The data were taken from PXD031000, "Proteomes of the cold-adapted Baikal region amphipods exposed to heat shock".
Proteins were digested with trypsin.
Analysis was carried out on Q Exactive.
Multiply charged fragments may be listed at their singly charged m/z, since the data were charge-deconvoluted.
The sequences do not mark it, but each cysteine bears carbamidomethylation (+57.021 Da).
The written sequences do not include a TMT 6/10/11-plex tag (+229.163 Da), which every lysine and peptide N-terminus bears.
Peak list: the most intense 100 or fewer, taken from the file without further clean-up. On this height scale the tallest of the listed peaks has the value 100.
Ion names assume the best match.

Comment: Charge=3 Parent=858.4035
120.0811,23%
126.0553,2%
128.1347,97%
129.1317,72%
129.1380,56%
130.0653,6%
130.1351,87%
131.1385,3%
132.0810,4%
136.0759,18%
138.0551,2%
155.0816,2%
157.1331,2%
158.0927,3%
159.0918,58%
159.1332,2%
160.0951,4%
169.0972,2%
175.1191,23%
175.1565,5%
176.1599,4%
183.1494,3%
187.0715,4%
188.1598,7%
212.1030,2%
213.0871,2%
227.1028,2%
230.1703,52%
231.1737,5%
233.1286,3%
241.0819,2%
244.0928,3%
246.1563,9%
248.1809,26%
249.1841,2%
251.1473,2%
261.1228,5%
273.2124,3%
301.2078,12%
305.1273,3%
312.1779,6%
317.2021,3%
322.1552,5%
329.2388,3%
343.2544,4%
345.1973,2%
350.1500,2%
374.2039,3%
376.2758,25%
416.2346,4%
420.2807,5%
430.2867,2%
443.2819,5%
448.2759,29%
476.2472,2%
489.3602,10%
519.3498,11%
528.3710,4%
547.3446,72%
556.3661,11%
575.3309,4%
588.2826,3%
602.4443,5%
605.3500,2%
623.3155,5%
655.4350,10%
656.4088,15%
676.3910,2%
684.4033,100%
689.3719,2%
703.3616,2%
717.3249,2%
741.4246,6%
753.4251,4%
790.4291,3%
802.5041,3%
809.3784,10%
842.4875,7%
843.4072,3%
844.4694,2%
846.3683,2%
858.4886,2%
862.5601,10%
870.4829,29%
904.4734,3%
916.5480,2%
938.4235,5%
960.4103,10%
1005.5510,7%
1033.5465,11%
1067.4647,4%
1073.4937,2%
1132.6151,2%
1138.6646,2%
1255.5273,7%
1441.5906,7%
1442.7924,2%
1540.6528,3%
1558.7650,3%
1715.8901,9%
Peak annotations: 120.0811 -> immonium F, 128.1347 -> reporter, 129.1317 -> reporter, 129.1380 -> reporter, 130.1351 -> reporter, 131.1385 -> reporter, 136.0759 -> immonium Y, 158.0927 -> y1-NH3, 159.0918 -> immonium W, 160.0951 -> immonium W isotope, 175.1191 -> y1, 187.0715 -> internal GE, 230.1703 -> whole tag, 231.1737 -> whole tag isotope, 244.0928 -> internal GEG, 246.1563 -> y2, 273.2124 -> a1, 301.2078 -> b1, 322.1552 -> internal WY-CO, 350.1500 -> internal WY, 420.2807 -> a2, 448.2759 -> b2, 476.2472 -> y4, 519.3498 -> a3, 547.3446 -> b3, 623.3155 -> y5, 656.4088 -> a4, 684.4033 -> b4, 809.3784 -> y7, 842.4875 -> a5, 870.4829 -> b5, 938.4235 -> y8, 1005.5510 -> a6, 1033.5465 -> b6, 1067.4647 -> y9, 1132.6151 -> b7, 1255.5273 -> y11, 1441.5906 -> y13, 1540.6528 -> y14
Ranked matches:
1. AFVHWYVGEGMEEGEFTEAR: 0.99
PTMs: only the fixed ones | Molecular formula: C114[13C]4H166N27[15N]O35S | Share of listed intensity explained: 76% | Bonds covered: 15 of 19 | Neutral mass: 2572.189 Da | Order not shown by the fragments: G8-E9, G10-M11, G14-E15, T17-E18